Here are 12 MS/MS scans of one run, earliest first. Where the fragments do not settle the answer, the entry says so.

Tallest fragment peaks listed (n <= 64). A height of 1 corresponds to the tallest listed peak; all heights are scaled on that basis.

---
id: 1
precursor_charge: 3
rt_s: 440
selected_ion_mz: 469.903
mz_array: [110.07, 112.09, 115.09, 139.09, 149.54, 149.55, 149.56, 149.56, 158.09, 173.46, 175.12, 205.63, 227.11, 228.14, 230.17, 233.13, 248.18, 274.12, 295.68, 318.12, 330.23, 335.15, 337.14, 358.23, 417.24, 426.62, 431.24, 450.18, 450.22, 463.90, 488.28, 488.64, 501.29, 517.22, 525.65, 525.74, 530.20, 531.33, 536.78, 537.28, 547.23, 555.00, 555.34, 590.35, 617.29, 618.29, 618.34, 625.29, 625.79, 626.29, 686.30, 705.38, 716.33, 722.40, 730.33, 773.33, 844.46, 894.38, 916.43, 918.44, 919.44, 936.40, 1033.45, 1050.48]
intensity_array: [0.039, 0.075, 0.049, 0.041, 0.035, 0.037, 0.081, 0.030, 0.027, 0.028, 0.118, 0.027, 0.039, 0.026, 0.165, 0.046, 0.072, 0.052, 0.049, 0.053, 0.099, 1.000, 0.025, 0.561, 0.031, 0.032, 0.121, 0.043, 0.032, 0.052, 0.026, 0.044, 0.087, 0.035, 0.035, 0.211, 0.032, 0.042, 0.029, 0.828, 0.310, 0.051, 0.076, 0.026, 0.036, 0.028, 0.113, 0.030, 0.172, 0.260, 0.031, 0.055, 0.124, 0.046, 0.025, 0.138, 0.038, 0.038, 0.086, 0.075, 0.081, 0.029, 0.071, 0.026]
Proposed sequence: (tmt)-QPYSRPDC(cam)R
Probability: 99%
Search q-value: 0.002; From protein: NmrA-like domain-containing protein (CTHT_0072310, G0SFV9); Neutral mass: 1406.687 Da
Explained peaks:
112.09  imm(R-NH3)
158.09  y1-NH3
175.12  y1
230.17  whole tag
274.12  y4++
318.12  y2-NH3
330.23  a1
335.15  y2
358.23  b1
431.24  b5++
450.18  y3
463.90  precursor-H2O+++
517.22  y8-NH3++
525.74  y8++
530.20  y4-NH3
537.28  b7++
547.23  y4
590.35  a3
617.29  b8++
618.34  b3
686.30  y5-NH3
705.38  b4
716.33  int. PYSRPD
773.33  y6-NH3
936.40  y7-NH3
1033.45  y8-NH3
1050.48  y8

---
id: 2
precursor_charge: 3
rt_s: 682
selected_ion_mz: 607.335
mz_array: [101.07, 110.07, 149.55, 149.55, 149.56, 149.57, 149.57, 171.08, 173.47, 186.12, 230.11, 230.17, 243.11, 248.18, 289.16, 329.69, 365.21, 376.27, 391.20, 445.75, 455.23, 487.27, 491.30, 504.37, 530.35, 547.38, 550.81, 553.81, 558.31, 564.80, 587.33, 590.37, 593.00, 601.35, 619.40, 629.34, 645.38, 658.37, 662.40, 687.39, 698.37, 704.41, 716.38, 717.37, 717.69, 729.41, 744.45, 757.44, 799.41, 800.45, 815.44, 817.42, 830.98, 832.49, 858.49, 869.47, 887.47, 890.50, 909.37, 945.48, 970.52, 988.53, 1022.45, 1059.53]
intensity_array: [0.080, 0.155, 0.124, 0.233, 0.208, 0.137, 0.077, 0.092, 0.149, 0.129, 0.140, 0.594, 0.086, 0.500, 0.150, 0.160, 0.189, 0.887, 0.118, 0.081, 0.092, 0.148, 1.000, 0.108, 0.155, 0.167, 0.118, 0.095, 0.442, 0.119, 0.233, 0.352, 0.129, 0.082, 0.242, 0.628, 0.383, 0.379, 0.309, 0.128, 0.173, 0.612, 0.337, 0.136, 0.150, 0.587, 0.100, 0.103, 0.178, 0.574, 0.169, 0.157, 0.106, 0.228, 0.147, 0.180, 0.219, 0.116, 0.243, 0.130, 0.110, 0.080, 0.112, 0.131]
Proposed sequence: unidentified
Neutral mass: 1818.983 Da

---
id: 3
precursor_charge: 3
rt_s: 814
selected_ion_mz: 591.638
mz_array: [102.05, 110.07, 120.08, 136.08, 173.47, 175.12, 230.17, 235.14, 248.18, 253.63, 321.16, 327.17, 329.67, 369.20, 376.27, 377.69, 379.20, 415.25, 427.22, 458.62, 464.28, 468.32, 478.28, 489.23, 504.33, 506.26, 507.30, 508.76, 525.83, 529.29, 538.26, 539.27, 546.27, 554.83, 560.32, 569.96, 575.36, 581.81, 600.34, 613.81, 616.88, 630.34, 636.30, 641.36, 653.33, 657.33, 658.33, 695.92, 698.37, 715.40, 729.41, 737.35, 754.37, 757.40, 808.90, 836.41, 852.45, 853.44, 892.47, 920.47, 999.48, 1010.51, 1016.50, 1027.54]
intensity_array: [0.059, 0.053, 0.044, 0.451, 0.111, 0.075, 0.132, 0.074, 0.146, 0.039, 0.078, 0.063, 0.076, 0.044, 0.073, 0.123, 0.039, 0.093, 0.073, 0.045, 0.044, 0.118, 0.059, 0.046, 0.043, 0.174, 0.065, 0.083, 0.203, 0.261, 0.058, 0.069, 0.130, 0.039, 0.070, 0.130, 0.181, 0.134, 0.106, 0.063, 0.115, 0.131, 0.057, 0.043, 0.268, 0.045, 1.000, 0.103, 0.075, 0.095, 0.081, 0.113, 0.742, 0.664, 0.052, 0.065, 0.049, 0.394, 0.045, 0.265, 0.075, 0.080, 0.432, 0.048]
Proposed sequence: (tmt)-NANEVYVTFHH(cam)R
Probability: 85%
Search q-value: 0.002; From protein: Glucoamylase (CTHT_0002240, G0RZA2); Neutral mass: 1771.892 Da
Explained peaks:
102.05  imm(E)
110.07  imm(H)
120.08  imm(F)
136.08  imm(Y)
175.12  y1
230.17  whole tag
253.63  y3++
327.17  y4++
369.20  y2
377.69  y5++
415.25  b2
427.22  y6++
489.23  y3-NH3
506.26  y3
508.76  y7++
529.29  b3
613.81  y9-H2O++
630.34  a4
636.30  y4-NH3
653.33  y4
658.33  b4
729.41  a5
737.35  y5-NH3
754.37  y5
757.40  b5
836.41  y6-NH3
853.44  y6
892.47  a6
920.47  b6
999.48  y7-NH3
1016.50  y7

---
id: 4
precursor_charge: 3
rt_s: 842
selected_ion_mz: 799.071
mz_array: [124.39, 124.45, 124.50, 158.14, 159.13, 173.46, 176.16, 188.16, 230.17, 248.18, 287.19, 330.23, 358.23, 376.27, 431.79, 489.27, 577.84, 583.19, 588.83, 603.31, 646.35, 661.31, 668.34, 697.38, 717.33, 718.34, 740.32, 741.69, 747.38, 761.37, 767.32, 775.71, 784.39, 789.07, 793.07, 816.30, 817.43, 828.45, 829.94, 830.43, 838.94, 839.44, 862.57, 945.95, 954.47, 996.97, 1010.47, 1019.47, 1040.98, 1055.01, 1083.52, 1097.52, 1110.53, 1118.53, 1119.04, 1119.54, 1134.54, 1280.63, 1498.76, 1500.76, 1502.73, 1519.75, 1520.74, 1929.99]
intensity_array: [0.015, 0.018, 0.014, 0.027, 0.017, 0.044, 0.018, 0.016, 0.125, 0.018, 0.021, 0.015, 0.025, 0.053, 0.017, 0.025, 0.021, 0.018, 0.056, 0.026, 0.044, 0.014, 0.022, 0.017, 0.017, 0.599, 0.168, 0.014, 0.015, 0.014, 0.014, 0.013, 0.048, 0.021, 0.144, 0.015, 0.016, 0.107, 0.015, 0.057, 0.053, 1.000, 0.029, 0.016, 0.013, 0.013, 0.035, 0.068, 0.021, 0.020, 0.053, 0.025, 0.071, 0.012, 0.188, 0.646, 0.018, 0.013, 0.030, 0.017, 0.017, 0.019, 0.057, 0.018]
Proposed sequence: (tmt)-GAMNDPSTSEYEK(tmt)EK(tmt) with a sodium ion in place of a proton (+21.982 Da) (unlocalised)
Probability: 90%
From protein: Mitochondrial heat shock protein 60-like protein (CTHT_0006080, G0RYB3); Neutral mass: 2394.191 Da
Explained peaks:
230.17  whole tag
287.19  b1
330.23  a2
358.23  b2
376.27  y1
431.79  y3++
489.27  b3
577.84  y5++
603.31  b4
718.34  b5
793.07  precursor-H2O+++
830.43  y10-H2O++
839.44  y10++
862.57  y3
945.95  b13++
1010.47  b14++
1055.01  y14++

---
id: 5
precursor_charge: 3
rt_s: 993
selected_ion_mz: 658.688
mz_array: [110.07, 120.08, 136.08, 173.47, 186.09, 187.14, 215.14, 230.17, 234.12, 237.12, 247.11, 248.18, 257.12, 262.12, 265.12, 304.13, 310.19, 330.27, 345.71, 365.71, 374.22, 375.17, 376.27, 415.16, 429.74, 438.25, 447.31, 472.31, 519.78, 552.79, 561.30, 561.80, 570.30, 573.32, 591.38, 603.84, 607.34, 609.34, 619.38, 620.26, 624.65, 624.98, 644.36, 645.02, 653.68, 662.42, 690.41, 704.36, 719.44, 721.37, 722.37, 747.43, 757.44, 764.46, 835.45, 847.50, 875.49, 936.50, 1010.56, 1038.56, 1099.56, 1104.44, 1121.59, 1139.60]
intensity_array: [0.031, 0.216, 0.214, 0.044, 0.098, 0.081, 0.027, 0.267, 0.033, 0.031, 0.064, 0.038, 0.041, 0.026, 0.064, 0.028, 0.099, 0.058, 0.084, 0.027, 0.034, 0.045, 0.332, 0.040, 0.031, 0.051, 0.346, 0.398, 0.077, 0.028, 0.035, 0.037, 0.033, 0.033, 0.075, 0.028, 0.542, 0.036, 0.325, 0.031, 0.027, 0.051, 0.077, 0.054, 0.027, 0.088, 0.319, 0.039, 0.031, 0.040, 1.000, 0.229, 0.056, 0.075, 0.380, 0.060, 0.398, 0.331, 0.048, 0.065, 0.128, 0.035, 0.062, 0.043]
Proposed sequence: K(tmt)NFAGQYTIDC(cam)AK(tmt)
Probability: 99%
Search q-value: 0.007; From protein: Aspartic-type endopeptidase-like protein (CTHT_0016370, G0S288); Neutral mass: 1973.042 Da
Explained peaks:
120.08  imm(F)
136.08  imm(Y)
186.09  int. GQ
187.14  int. TI-CO
215.14  int. TI
230.17  whole tag
234.12  int. NF-CO
237.12  int. YT-CO
247.11  int. YT-H2O
257.12  int. AGQ
262.12  int. NF
265.12  int. YT
310.19  b3++
330.27  a1
345.71  b4++
365.71  b5-NH3++
374.22  b5++
376.27  y1
429.74  b6-NH3++
438.25  b6++
447.31  y2
472.31  b2
519.78  b7++
561.30  b8-H2O++
561.80  b8-NH3++
570.30  b8++
591.38  a3
607.34  y3
619.38  b3
662.42  a4
690.41  b4
704.36  y4-H2O
719.44  a5
722.37  y4
747.43  b5
835.45  y5
847.50  a6
875.49  b6
936.50  y6
1010.56  a7
1038.56  b7
1099.56  y7
1121.59  b8-H2O
1139.60  b8

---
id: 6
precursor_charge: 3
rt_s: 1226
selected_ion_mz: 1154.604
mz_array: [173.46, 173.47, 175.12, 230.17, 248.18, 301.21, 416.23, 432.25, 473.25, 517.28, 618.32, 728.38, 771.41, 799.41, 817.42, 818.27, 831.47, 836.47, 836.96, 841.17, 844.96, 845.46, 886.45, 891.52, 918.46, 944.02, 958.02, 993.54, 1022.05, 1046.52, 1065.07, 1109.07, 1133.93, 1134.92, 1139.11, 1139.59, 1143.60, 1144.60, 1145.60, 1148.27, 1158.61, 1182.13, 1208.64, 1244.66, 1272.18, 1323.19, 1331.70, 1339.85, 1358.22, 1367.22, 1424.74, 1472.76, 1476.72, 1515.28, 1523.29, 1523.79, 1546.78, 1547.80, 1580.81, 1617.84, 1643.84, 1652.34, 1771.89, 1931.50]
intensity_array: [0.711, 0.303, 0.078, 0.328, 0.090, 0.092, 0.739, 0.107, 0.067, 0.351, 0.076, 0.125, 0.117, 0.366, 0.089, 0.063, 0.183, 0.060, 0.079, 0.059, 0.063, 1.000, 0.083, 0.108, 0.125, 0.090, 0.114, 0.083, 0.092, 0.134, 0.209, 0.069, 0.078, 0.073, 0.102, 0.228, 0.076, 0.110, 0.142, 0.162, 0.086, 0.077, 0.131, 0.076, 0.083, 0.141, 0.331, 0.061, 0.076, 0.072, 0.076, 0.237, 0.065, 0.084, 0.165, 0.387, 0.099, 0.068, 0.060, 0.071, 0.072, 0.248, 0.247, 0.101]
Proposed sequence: (tmt)-ADTPNAPTTSFK(tmt)PGAAGSSVVQTAQGEVSAR selected as M+1
Probability: 99%
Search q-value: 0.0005; From protein: Putative chromatin structure-remodeling complex protein (CTHT_0030980, G0S475); Neutral mass: 3460.790 Da (M+1 peak)
Explained peaks:
175.12  y1
230.17  whole tag
301.21  b1
416.23  b2
432.25  y4
517.28  b3
618.32  y6
728.38  b5
771.41  a6
799.41  b6
817.42  y8
836.96  b12-NH3++
845.46  b12++
886.45  y19++
918.46  y9
958.02  b15++
993.54  b16++
1022.05  b17++
1046.52  y10
1065.07  y20++
1109.07  b19++
1145.60  y11
1148.27  precursor-H2O+++
1158.61  b20++
1182.13  y22++
1244.66  y12
1272.18  b22++
1323.19  y25-NH3++
1331.70  y13
1358.22  b24++
1367.22  y26++
1472.76  y28++
1515.28  b27++
1523.29  y29++
1523.79  y29++ isotope
1546.78  y16
1580.81  y30++
1643.84  b30++
1771.89  y19

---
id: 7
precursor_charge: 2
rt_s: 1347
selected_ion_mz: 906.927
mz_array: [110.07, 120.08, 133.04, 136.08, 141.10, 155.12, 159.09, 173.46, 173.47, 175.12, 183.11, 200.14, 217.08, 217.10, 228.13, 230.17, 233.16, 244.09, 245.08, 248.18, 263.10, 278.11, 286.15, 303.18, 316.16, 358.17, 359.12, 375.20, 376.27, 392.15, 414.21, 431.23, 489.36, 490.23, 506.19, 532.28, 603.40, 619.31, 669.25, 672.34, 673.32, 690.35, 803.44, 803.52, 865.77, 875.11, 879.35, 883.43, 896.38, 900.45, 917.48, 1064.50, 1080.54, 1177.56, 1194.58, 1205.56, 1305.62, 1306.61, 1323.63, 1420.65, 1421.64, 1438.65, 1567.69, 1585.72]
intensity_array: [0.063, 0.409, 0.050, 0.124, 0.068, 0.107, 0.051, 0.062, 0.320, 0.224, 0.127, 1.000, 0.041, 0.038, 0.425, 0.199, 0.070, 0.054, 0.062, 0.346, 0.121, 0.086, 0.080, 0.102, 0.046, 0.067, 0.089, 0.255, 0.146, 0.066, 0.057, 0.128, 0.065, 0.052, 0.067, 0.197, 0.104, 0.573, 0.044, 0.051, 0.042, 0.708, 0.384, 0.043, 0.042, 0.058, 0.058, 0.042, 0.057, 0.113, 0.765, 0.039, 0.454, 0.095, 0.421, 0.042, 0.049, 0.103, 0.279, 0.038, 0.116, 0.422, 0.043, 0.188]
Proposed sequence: NLFDENYNLASTQQR
Probability: 99%
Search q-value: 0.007; From protein: NAD-specific glutamate dehydrogenase (CTHT_0027020, G0S6V6); Neutral mass: 1811.839 Da
Explained peaks:
120.08  imm(F)
136.08  imm(Y)
175.12  y1
200.14  a2
217.08  int. DE-CO
228.13  b2
244.09  int. EN
245.08  int. DE
263.10  int. FD
278.11  int. NY
286.15  y2-NH3
303.18  y2
358.17  b3-NH3
359.12  int. DEN
375.20  b3
392.15  int. FDE
414.21  y3-NH3
431.23  y3
490.23  b4
506.19  int. FDEN
532.28  y4
619.31  y5
672.34  y6-H2O
673.32  y6-NH3
690.35  y6
803.44  y7
879.35  b7-NH3
896.38  b7
900.45  y8-NH3
917.48  y8
1080.54  y9
1177.56  y10-NH3
1194.58  y10
1305.62  y11-H2O
1323.63  y11
1420.65  y12-H2O
1421.64  y12-NH3
1438.65  y12
1585.72  y13

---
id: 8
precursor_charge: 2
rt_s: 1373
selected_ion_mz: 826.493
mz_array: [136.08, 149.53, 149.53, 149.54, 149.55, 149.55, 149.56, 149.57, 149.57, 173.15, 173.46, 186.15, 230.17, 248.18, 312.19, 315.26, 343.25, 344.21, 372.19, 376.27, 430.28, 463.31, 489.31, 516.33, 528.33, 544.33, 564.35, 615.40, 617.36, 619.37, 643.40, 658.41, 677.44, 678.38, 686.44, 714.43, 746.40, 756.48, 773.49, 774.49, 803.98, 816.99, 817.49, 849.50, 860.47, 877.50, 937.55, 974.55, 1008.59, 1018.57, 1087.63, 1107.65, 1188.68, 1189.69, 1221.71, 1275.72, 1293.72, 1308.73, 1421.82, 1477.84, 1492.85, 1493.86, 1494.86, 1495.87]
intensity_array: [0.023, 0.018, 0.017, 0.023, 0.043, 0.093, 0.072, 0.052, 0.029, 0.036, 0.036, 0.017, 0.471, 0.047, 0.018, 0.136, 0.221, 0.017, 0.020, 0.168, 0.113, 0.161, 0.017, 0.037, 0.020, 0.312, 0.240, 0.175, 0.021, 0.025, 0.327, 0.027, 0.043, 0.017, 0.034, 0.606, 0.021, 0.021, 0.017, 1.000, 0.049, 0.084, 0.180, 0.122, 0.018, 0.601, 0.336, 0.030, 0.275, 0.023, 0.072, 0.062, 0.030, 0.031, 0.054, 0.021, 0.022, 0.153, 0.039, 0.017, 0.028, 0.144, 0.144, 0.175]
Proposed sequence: (tmt)-LSNVAYPITSK(tmt) selected as M+1
Probability: 99%
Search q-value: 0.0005; From protein: Endoplasmic reticulum chaperone BiP (CTHT_0044200, G0S916); Neutral mass: 1650.971 Da (M+1 peak)
Explained peaks:
136.08  imm(Y)
230.17  whole tag
312.19  int. PIT
315.26  a1
343.25  b1
372.19  int. SNVA
376.27  y1
430.28  b2
463.31  y2
516.33  a3
544.33  b3
564.35  y3
615.40  a4
643.40  b4
677.44  y4
714.43  b5
756.48  y5-H2O
774.49  y5
816.99  precursor-H2O++
817.49  precursor-NH3++
849.50  a6
860.47  b6-NH3
877.50  b6
937.55  y6
974.55  b7
1008.59  y7
1087.63  b8
1107.65  y8
1188.68  b9
1189.69  b9 isotope
1221.71  y9
1275.72  b10
1308.73  y10

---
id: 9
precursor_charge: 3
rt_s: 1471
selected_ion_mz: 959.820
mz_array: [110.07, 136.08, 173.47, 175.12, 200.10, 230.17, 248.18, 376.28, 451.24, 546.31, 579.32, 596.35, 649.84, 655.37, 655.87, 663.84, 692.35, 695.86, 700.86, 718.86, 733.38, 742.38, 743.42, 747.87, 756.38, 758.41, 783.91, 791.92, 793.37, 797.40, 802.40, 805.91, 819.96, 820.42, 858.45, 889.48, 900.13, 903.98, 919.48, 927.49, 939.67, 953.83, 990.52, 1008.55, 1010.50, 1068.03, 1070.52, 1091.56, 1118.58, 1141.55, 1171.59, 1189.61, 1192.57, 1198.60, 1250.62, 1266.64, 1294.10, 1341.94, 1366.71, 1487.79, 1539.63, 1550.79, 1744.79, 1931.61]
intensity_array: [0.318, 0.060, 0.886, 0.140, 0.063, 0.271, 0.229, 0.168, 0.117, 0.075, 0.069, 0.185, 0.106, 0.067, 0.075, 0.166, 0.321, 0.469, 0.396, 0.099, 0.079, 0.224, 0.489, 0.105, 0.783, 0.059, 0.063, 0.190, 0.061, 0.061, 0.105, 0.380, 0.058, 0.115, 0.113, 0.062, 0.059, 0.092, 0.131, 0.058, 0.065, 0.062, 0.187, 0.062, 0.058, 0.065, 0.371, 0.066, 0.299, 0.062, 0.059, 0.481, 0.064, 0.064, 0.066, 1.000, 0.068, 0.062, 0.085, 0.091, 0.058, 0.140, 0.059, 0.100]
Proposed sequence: (tmt)-FGNQGSVAQAHGQVPVPDDFPPLNR selected as M+1
Probability: 90%
From protein: NOT2/NOT3/NOT5 C-terminal domain-containing protein (CTHT_0033050, G0S5I2); Neutral mass: 2876.438 Da (M+1 peak)
Explained peaks:
110.07  imm(H)
175.12  y1
200.10  int. AQ
230.17  whole tag
579.32  y5-NH3
596.35  y5
663.84  b11++
692.35  b12++
733.38  b5
743.42  y6
747.87  b13-NH3++
756.38  b13++
797.40  b14-NH3++
802.40  b6-H2O
805.91  b14++
820.42  b6
858.45  y7
903.98  b16++
919.48  b7
990.52  b8
1070.52  y9
1118.58  b9
1189.61  b10
1250.62  y24++
1266.64  y11
1550.79  y14

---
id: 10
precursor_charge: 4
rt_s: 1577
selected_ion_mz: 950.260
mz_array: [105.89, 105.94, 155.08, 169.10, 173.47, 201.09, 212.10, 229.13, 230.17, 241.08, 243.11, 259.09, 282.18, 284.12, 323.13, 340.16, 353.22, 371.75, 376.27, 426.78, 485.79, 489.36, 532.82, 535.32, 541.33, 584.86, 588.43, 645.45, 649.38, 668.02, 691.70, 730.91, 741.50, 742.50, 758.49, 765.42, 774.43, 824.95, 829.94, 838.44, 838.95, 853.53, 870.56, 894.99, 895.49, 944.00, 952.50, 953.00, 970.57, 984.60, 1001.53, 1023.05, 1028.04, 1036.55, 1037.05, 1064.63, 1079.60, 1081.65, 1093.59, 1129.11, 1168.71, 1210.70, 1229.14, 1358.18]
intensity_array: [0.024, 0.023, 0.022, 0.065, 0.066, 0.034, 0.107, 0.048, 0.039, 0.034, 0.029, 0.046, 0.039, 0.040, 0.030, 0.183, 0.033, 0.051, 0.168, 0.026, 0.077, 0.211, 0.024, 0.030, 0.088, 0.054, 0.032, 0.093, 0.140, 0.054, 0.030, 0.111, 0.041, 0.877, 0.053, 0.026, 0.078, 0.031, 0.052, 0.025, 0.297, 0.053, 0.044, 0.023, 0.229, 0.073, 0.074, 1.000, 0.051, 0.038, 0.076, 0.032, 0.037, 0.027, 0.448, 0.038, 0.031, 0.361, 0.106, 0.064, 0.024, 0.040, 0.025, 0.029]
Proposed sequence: (tmt)-NGK(tmt)PDVVEYSEIDPAIAAEEEPNQPGVLK(tmt) selected as M+2
Probability: 99%
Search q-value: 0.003; From protein: UDP-N-acetylglucosamine diphosphorylase (CTHT_0058610, G0SCW5); Neutral mass: 3797.011 Da (M+2 peak)
Explained peaks:
155.08  int. PG
169.10  int. PA
201.09  int. AE
212.10  int. PN
230.17  whole tag
241.08  int. EE-H2O
243.11  int. NQ
259.09  int. EE
282.18  int. PAI
284.12  int. DPA
340.16  int. PNQ
353.22  int. PAIA
371.75  y5++
376.27  y1
485.79  b5++
489.36  y2
532.82  y8-NH3++
535.32  b6++
541.33  y8++
584.86  b7++
588.43  y3
645.45  y4
649.38  b8++
730.91  b9++
742.50  y5
758.49  b3
765.42  b10-H2O++
774.43  b10++
829.94  b11-H2O++
838.95  b11++
853.53  y6-NH3
870.56  y6
895.49  b12++
944.00  b13-H2O++
953.00  b13++
970.57  b5
984.60  y7
1001.53  b14++
1028.04  b15-H2O++
1037.05  b15++
1064.63  y8-NH3
1081.65  y8
1093.59  b16++
1129.11  b17++
1168.71  b7
1210.70  y9
1229.14  b19++
1358.18  b21++

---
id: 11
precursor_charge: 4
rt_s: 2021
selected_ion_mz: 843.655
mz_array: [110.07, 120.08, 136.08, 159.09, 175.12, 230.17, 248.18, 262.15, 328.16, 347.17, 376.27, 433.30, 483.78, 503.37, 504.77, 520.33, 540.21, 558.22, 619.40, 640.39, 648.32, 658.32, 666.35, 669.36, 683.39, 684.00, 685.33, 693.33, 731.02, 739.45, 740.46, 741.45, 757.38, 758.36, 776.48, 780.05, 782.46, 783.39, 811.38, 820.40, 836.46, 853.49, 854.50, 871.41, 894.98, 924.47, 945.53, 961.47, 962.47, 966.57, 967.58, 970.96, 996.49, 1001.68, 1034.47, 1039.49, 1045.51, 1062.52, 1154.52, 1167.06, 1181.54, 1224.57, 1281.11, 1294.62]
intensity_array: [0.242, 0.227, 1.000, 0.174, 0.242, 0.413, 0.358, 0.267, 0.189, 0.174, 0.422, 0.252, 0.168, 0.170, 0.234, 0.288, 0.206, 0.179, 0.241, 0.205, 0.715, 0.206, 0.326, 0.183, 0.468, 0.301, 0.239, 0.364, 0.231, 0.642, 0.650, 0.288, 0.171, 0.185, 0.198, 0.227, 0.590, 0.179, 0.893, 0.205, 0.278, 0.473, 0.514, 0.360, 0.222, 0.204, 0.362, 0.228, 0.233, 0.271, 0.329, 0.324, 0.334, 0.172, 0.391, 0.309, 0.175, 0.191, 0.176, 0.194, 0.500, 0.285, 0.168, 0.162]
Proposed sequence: (tmt)-Q(-nh3)YSGYLDDEANDK(tmt)HLFYWFFESR
Probability: 70%
Neutral mass: 3370.591 Da
Explained peaks:
110.07  imm(H)
120.08  imm(F)
136.08  imm(Y)
159.09  imm(W)
175.12  y1
230.17  whole tag
262.15  y2
648.32  b4
685.33  y5
693.33  b14+++
731.02  b15+++
780.05  b16+++
783.39  a5
811.38  b5
871.41  y6
894.98  y11++
924.47  b6
970.96  b13++
1034.47  y7
1039.49  b7
1154.52  b8
1167.06  y16++
1181.54  y8
1224.57  y17++
1281.11  y18++
1294.62  y9

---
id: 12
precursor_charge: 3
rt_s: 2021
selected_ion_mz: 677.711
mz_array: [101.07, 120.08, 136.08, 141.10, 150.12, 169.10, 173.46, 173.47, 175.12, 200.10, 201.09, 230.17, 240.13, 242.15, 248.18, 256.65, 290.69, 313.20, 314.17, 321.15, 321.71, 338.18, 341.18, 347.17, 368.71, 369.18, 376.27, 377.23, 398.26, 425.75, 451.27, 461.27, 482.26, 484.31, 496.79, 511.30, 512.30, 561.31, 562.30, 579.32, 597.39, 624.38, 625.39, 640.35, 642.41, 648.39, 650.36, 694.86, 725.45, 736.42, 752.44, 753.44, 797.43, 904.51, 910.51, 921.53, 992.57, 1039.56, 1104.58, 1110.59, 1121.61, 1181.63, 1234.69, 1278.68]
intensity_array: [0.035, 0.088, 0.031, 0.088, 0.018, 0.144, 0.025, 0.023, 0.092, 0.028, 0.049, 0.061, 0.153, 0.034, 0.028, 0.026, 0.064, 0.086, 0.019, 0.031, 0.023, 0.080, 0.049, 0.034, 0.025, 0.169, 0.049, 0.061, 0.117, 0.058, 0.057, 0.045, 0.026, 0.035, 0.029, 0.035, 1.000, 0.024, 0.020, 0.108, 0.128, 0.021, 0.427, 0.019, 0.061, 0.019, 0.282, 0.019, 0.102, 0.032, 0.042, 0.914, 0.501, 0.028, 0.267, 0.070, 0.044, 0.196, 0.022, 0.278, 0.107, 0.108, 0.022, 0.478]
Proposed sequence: (tmt)-PANIQPAAELFAQIYR
Probability: 99%
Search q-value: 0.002; From protein: Glucanase (CTHT_0050750, G0SD43); Neutral mass: 2030.111 Da
Explained peaks:
101.07  imm(Q)
120.08  imm(F)
136.08  imm(Y)
141.10  int. PA-CO
169.10  int. PA
175.12  y1
200.10  int. AQ
201.09  int. AE
230.17  whole tag
240.13  int. PAA
242.15  int. IQ
314.17  int. AEL
321.15  y2-NH3
338.18  y2
347.17  int. FAQ
369.18  int. PAAE
398.26  b2
451.27  y3
482.26  int. PAAEL
484.31  a3
512.30  b3
561.31  y4-H2O
562.30  y4-NH3
579.32  y4
597.39  a4
625.39  b4
650.36  y5
694.86  y12-H2O++
725.45  a5
736.42  b5-NH3
753.44  b5
797.43  y6
904.51  b7-NH3
910.51  y7
921.53  b7
992.57  b8
1039.56  y8
1104.58  b9-NH3
1110.59  y9
1121.61  b9
1181.63  y10
1234.69  b10
1278.68  y11

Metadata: Species: Thermochaetoides thermophila. Sample details: strain: CGMCC 3.17990; material: mycelium; medium: CCM medium; time: 3 days growth; temperature: 30, 50 and 55 °C mixed in one TMT set; fraction: 7. The digestion used trypsin. Fragment spectra were generated by HCD and measured on Q Exactive Plus.